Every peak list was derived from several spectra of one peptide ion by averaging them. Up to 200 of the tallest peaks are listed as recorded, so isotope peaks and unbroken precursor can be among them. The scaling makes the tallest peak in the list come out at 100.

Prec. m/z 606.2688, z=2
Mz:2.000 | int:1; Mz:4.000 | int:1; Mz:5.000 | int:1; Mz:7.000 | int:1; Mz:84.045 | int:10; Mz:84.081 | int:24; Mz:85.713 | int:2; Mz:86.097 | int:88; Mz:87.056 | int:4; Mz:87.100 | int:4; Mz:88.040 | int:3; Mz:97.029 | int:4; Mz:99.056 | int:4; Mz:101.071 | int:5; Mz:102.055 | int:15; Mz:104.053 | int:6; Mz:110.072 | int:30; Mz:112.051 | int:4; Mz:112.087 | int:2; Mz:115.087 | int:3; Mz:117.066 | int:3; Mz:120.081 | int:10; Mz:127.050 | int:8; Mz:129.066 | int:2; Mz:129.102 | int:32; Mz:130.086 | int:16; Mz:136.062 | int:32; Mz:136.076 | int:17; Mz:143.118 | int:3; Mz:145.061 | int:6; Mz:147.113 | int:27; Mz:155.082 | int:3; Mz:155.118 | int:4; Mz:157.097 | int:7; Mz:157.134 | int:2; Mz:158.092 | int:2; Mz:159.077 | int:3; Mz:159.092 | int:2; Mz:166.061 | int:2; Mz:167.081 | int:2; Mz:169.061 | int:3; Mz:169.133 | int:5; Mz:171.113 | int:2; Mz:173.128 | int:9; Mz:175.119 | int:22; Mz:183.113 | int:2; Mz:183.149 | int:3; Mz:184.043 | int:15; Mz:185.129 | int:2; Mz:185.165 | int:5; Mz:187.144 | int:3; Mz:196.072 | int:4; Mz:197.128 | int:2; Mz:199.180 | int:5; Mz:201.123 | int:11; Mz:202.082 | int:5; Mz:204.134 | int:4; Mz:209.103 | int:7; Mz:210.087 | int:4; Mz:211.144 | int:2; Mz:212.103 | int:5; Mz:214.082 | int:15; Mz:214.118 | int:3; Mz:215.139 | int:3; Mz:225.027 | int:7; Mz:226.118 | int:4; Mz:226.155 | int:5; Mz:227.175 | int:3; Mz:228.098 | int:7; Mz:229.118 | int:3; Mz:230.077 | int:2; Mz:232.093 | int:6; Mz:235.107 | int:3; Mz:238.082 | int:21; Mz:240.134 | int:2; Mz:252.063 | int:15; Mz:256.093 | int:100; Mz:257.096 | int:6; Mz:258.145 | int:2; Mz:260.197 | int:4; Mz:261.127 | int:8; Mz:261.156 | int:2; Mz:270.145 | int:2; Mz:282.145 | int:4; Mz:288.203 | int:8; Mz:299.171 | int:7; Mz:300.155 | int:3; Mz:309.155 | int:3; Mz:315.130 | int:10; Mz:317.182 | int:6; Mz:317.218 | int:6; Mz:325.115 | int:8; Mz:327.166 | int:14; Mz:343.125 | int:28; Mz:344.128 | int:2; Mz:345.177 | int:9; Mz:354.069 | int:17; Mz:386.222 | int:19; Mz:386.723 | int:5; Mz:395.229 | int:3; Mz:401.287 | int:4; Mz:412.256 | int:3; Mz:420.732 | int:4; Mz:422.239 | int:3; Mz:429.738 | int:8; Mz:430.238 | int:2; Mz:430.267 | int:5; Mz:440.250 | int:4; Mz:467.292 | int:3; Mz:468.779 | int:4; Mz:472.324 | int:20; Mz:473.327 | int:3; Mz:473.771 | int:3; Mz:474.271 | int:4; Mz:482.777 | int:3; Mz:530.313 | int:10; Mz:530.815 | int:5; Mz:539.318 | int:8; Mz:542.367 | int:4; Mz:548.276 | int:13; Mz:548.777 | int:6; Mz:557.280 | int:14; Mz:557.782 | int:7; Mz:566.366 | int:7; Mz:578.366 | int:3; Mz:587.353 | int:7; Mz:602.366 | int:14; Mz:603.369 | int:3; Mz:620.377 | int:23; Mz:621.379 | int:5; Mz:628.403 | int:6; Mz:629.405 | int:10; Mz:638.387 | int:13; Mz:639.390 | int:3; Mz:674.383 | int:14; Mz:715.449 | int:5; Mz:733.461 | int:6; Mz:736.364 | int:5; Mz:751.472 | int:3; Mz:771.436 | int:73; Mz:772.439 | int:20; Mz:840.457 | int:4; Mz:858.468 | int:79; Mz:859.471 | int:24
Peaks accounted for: 175.119 [y1] | 288.203 [y2] | 401.287 [y3] | 472.324 [y4] | 587.353 [y5] | 674.383 [y6] | 771.436 [y7] | 386.222 [y7^2] | 858.468 [y8] | 429.738 [y8^2] | 225.027 [b2] | 354.069 [b3] | 158.092 [y1-NH3] | 840.457 [y8-H2O] | 420.732 [y8-H2O^2] | 127.050 [b2-H3PO4] | 256.093 [b3-H3PO4] | 343.125 [b4-H3PO4] | 557.280 [p-H3PO4^2] | 157.134 [internal-AL-CO] | 185.129 [internal-AL] | 199.180 [internal-LL-CO] | 227.175 [internal-LL] | 300.155 [internal-DAL] | 84.045 [imm(E-H2O)] | 86.097 [imm(L/I)] | 88.040 [imm(D)] | 102.055 [imm(E)] | 112.087 [imm(R-NH3)] | 87.100 [imm(L/I)+i] | 257.096 [b3-H3PO4+i] | 344.128 [b4-H3PO4+i] | 386.723 [y7^2+i] | 430.238 [y8^2+i] | 473.327 [y4+i] | 557.782 [p-H3PO4^2+i] | 772.439 [y7+i] | 859.471 [y8+i]
Peptide call: S(ph)GESPSDALLR
Chance of being right: 98%
Modified residues: phosphorylation on S1
Elemental formula: C46H79N14O22P
Matched intensity: 48%
Cleavages seen: 9 of 10
From protein: Glutamate--cysteine ligase (gshA, P0A6W9)
Location: 311-321
Taxon: Escherichia coli

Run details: The sample comes from Escherichia coli. How were the ions fragmented? By HCD.